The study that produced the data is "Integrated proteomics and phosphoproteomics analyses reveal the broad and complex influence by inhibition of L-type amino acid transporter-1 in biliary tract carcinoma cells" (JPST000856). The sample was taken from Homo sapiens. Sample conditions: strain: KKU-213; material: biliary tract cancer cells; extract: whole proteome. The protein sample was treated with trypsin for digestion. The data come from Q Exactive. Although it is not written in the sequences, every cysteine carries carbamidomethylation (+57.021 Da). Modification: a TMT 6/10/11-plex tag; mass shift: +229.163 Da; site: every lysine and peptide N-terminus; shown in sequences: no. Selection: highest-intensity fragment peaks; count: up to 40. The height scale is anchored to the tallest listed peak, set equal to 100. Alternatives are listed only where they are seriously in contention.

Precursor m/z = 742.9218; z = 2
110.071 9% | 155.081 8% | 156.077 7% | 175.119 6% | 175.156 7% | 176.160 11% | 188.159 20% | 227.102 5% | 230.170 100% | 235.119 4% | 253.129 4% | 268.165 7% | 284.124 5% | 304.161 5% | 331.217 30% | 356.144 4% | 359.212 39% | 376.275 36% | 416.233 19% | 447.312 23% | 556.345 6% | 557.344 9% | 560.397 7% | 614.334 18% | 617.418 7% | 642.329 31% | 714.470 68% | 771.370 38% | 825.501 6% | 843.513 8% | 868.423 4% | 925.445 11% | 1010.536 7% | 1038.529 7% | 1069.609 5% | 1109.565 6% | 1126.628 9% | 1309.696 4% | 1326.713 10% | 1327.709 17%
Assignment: EGPEEPGLAK
Conf.: confident, 99%
Runners-up: n/a
Modifications: only the fixed ones
Chemical formula: C60[13C]8H111N13[15N]2O21
Backbone bonds with an ion: 8 of 9
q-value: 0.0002
Source protein: Protein FAM83H (FAM83H, Q6ZRV2)
Organism: Homo sapiens
Residues the ladder does not order: P3-E4
Peak identities: 155.08 [int. GP], 227.10 [int. PE], 230.17 [intact tag], 268.17 [int. PGL], 284.12 [int. GPE], 331.22 [a1], 356.14 [int. PEE], 359.21 [b1], 376.28 [y1], 416.23 [b2], 447.31 [y2], 560.40 [y3], 614.33 [a4], 617.42 [y4], 642.33 [b4], 714.47 [y5], 771.37 [b5], 825.50 [y6-H2O], 843.51 [y6], 868.42 [b6], 925.45 [b7], 1010.54 [a8], 1038.53 [b8], 1069.61 [y8], 1109.57 [b9], 1126.63 [y9]